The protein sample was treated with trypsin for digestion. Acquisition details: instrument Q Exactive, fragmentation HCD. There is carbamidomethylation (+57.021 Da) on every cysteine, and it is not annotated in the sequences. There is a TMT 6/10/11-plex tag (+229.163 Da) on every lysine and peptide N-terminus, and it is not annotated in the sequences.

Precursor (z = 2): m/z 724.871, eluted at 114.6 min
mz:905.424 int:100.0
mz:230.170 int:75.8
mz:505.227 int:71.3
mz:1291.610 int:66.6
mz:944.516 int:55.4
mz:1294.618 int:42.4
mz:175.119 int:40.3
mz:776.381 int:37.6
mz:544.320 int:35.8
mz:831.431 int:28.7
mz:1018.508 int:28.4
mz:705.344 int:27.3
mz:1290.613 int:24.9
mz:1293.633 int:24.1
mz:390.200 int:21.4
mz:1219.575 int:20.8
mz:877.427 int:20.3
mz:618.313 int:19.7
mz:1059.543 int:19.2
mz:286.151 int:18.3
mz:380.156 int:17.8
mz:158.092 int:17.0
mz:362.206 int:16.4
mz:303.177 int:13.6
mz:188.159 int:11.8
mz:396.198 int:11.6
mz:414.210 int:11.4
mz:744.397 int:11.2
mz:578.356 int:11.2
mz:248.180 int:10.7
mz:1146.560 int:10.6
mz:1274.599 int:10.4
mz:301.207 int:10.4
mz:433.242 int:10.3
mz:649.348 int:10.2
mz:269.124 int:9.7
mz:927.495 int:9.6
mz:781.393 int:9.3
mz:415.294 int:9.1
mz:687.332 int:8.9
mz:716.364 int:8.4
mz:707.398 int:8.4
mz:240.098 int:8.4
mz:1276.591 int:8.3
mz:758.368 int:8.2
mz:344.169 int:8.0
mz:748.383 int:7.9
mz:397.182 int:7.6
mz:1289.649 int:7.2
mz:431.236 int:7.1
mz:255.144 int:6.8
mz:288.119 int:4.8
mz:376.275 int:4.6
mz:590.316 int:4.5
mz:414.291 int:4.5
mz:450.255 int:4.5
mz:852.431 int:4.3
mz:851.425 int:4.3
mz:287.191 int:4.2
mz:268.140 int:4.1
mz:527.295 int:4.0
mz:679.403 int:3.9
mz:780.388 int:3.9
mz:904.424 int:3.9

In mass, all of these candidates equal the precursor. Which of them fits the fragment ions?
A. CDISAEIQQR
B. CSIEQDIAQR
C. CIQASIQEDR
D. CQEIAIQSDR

Selected: A, CDISAEIQQR. Tally of matched b and y ions: 16 for A, 6 for B, 3 for C and 7 for D.

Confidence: secure
What each peak is:
y1: 175.119
y2: 303.177
y3: 431.236
y4: 544.320
y6: 744.397
y7: 831.431
y8: 944.516
y9: 1059.543
b1: 390.200
b2: 505.227
b3: 618.313
b4: 705.344
b5: 776.381
b6: 905.424
b7: 1018.508
b8: 1146.560
y1-NH3: 158.092
y2-NH3: 286.151
y3-NH3: 414.210
y4-NH3: 527.295
y8-NH3: 927.495
b4-H2O: 687.332
b5-H2O: 758.368
a1: 362.206
a3: 590.316
a5: 748.383
a6: 877.427
prec-NH3^2+: 716.364
int(SAE): 288.119
cleaved tag: 230.170